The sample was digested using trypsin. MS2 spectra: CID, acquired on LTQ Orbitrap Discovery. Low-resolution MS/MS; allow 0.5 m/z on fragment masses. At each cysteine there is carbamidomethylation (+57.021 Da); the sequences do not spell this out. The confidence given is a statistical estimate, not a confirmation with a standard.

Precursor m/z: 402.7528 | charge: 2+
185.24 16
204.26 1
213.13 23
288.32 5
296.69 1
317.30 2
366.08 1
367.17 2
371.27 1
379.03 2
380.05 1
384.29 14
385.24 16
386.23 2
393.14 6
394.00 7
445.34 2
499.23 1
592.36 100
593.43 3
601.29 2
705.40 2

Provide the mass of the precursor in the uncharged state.
It is 803.491 Da, since (m/z − 1.00728) × 2 gives that value.

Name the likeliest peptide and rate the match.
* VIM(+15.99)KLGK, probability 0.95

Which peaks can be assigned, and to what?
185.24 a2
213.13 b2
317.30 y3
394.00 precursor-18^2
592.36 y5
593.43 y5 isotope
705.40 y6